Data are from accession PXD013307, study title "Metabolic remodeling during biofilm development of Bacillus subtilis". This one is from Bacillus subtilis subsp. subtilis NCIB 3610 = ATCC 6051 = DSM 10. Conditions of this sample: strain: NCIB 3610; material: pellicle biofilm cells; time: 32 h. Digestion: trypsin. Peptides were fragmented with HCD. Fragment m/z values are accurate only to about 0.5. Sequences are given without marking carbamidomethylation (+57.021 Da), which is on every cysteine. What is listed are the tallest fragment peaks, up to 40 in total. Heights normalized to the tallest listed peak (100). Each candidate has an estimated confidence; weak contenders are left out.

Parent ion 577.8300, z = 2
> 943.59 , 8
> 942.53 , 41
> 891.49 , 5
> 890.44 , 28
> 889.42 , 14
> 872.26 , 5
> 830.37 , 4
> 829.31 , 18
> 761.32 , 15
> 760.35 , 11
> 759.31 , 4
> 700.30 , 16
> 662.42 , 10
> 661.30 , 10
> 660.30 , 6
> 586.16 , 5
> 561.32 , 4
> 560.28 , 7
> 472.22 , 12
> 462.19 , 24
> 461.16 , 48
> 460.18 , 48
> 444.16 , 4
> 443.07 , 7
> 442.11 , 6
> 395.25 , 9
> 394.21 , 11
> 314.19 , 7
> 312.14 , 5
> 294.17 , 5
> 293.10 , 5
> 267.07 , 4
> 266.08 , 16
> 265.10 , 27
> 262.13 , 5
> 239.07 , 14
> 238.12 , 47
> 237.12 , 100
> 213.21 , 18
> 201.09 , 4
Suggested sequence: IVLENNPTVR - 0.90
Modified residues: none
Elemental formula: C50H87N15O16
Backbone bonds with an ion: 5 of 9
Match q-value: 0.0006
Protein match: Uncharacterized zinc protease YmxG (ymxG, Q04805)
Position in protein: 13-22
Organism: Bacillus subtilis
Observed mass: 1153.645 Da
Identified fragments: y8 = 942.53 | y7 = 829.31 | b2 = 213.21 | y6 = 700.30 | y4 = 472.22 | y8 isotope = 943.59 | y5 = 586.16 | y7 isotope = 830.37